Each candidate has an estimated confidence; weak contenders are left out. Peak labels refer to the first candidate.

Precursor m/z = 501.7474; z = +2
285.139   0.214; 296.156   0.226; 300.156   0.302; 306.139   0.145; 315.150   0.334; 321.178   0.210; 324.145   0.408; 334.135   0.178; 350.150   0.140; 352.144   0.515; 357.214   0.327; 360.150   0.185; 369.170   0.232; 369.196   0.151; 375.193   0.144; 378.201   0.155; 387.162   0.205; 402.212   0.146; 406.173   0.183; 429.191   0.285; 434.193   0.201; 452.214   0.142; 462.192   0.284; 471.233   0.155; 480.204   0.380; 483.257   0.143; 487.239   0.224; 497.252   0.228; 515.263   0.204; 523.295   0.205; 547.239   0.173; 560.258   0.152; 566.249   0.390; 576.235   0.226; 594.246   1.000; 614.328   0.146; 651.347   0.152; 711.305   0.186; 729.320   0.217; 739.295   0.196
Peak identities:
ion	m/z
y4	523.295
y5	651.347
b2	352.144
b3	480.204
b4	594.246
b2-H2O	334.135
b3-H2O	462.192
b4-H2O	576.235
b5-H2O	739.295
a2	324.145
a3	452.214
a4	566.249
int QNY	406.173
int WQN	429.191
Proposed peptide: [Formyl]-HWQNYVK - 80%

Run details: The specimen is from Hordeum vulgare. Formaldehyde-fixed flow-sorted chromosomes were decrosslinked by heat, DNA digested by nuclease, proteins digested with trypsin in-gel or in-solution, peptides fractionated by SCX or reversed-phase microgradient, then nanoLC-MS/MS on a maXis UHR-Q-TOF, top-5 data-dependent CID. Conditions of this sample: strain: Morex. Digestion protease: trypsin. Instrument for these spectra: maXis.